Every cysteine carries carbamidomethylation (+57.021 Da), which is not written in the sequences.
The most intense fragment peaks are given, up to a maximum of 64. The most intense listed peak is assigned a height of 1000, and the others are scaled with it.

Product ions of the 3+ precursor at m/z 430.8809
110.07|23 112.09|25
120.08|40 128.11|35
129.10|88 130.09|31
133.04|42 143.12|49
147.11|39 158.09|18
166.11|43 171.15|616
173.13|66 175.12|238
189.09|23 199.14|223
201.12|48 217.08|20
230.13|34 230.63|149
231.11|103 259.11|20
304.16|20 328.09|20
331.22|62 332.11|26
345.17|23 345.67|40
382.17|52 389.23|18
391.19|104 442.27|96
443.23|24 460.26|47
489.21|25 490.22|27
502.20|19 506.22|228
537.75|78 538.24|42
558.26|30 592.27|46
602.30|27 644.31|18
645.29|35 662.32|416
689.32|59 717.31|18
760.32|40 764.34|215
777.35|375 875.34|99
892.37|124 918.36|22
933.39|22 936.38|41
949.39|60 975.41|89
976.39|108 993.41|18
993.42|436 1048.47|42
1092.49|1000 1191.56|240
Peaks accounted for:
- y1 +R, 175.12
- y2 +R, 331.22
- y2++, 166.11
- y3 +E, 460.26
- y3++, 230.63
- y5 +SD, 662.32
- y6 +D, 777.35
- y7 +D, 892.37
- y8 +T, 993.42
- y9 +V, 1092.49
- y10 +V, 1191.56
- b2 +VV, 199.14
- y1-NH3, 158.09
- y4-NH3, 558.26
- y5-H2O, 644.31
- y5-NH3, 645.29
- y6-NH3, 760.32
- y7-NH3, 875.34
- y8-H2O, 975.41
- y8-NH3, 976.39
- y9-H2O++, 537.75
- y9-NH3++, 538.24
- a2, 171.15
- int VT-CO, 173.13
- int TD-CO, 189.09
- int VT, 201.12
- int TD, 217.08
- int TDD, 332.11
- imm. R-NH3, 112.09
Match: VVVTDDSDERR
Confidence in the match: 0.99
Lower-ranked matches: n/a
Calculated monoisotopic mass: 1289.6212 Da
Error: -0.2 ppm
Cleavages seen: 9 of 10
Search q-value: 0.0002
Precursor neutral mass: 1289.621 Da
Stretches of unproven order: S7-D8

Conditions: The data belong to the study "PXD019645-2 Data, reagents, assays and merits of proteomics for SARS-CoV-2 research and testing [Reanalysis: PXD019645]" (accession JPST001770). For digestion, trypsin was used. The experiment used Orbitrap Fusion Lumos as its mass spectrometer.